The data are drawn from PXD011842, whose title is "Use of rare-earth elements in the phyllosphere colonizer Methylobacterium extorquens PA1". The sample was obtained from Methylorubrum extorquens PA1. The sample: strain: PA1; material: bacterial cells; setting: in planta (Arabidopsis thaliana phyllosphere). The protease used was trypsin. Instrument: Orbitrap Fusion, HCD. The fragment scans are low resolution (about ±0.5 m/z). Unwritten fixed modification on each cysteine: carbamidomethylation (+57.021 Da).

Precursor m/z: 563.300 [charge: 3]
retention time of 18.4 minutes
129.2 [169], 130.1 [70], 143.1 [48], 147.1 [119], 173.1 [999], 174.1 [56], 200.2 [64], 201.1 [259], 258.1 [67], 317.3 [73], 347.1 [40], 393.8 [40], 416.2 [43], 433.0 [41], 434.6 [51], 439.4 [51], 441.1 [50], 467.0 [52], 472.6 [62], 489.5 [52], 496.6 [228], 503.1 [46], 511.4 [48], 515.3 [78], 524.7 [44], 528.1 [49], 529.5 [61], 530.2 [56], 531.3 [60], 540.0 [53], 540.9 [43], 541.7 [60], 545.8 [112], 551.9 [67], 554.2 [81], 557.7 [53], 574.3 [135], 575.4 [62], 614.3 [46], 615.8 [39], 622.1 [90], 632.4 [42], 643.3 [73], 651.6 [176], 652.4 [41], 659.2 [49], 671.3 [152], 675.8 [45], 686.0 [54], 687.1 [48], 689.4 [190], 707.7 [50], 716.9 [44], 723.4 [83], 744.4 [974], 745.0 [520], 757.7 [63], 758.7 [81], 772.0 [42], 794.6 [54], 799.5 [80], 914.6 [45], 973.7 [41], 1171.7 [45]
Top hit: TVGEAKEGVKN[+0.9840]AADAVK (prob. 98%)
Molecular formula: C71H122N20O27
Monoisotopic mass: 1686.8788 Da
Backbone bonds with an ion: 10 of 16
Taxon: Methylorubrum extorquens
Residues the ladder does not order: T1-V2, G8-K10, A12-D14, A15-V16
What each peak is: y1-H2O at 129.2, y1 at 147.1, a2 at 173.1, b2 at 201.1, b3 at 258.1, y3 at 317.3, y15^3+ at 496.6, y11^2+ at 551.9, y6 at 574.3, y6 isotope at 575.4, y12^2+ at 615.8, y13^2+ at 651.6, y7-H2O at 671.3, y7 at 689.4, y15^2+ at 744.4, y8-H2O at 799.5, y10 at 973.7